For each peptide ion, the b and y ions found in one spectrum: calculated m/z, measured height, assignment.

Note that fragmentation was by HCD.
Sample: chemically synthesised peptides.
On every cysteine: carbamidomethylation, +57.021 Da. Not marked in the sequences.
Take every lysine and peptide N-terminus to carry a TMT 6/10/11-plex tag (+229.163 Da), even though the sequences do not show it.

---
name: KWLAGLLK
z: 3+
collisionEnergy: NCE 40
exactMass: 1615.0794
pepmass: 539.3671
peak_mz: [294.218, 376.276, 387.257, 443.799, 479.318, 489.360, 507.829, 564.371, 587.428, 602.444, 620.913, 659.465, 730.502, 773.507, 843.586, 886.591, 957.629, 1014.650, 1029.666, 1127.734, 1240.818]
y: [200, 519, 340, 380, 160, 410, 300, 210, 90, 250, 100, 290, 999, 50, 110, 40, 40, 70, 120, 50, 40]
label: ["b_1++", "y_1", "b_2++", "b_3++", "b_4++", "y_2", "b_5++", "b_6++", "b_1", "y_3", "b_7++", "y_4", "y_5", "b_2", "y_6", "b_3", "b_4", "b_5", "y_7", "b_6", "b_7"]

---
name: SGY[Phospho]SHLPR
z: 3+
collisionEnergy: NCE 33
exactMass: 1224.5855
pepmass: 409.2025
peak_mz: [175.119, 261.661, 272.172, 305.177, 374.224, 385.256, 421.176, 477.718, 522.315, 609.347, 617.253, 704.285, 841.344]
y: [410, 320, 999, 80, 320, 769, 519, 80, 220, 90, 120, 120, 30]
label: ["y_1", "y_4++", "y_2", "y_5++", "b_2", "y_3", "b_5++", "b_6++", "y_4", "y_5", "b_3", "b_4", "b_5"]

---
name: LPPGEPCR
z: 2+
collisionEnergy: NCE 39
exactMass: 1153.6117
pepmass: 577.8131
peak_mz: [175.119, 343.254, 358.163, 406.690, 432.202, 440.307, 594.381, 618.266, 715.319, 723.424, 812.372, 980.507]
y: [170, 779, 110, 220, 509, 40, 40, 80, 190, 180, 999, 20]
label: ["y_1", "b_1", "y_6++", "y_7++", "y_3", "b_2", "b_4", "y_5", "y_6", "b_5", "y_7", "b_7"]

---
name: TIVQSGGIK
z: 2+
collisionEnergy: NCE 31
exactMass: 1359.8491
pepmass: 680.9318
peak_mz: [331.218, 376.276, 444.302, 489.360, 543.370, 546.381, 603.403, 671.429, 690.435, 758.461, 815.482, 818.493, 872.504, 917.562, 985.588, 1030.646]
y: [669, 689, 859, 110, 839, 150, 440, 729, 929, 260, 130, 859, 210, 999, 460, 519]
label: ["b_1", "y_1", "b_2", "y_2", "b_3", "y_3", "y_4", "b_4", "y_5", "b_5", "b_6", "y_6", "b_7", "y_7", "b_8", "y_8"]

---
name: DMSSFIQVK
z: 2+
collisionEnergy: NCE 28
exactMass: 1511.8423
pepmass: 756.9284
peak_mz: [345.197, 376.276, 475.344, 476.238, 563.270, 603.403, 650.302, 716.487, 797.370, 863.555, 910.454, 950.587, 1037.619, 1038.513, 1137.581, 1168.660]
y: [529, 999, 480, 340, 270, 549, 280, 370, 380, 190, 460, 200, 210, 360, 280, 180]
label: ["b_1", "y_1", "y_2", "b_2", "b_3", "y_3", "b_4", "y_4", "b_5", "y_5", "b_6", "y_6", "y_7", "b_7", "b_8", "y_8"]

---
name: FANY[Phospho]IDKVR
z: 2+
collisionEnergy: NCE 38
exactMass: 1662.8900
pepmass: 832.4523
peak_mz: [175.119, 274.187, 377.239, 430.282, 448.276, 562.319, 631.445, 644.337, 695.862, 745.396, 746.472, 805.348, 859.556, 918.432, 1033.459, 1216.629, 1287.666, 1390.717]
y: [529, 140, 559, 40, 330, 180, 999, 100, 110, 170, 70, 110, 60, 70, 370, 90, 170, 50]
label: ["y_1", "y_2", "b_1", "y_5++", "b_2", "b_3", "y_3", "y_8++", "b_7++", "b_8++", "y_4", "b_4", "y_5", "b_5", "b_6", "y_7", "y_8", "b_7"]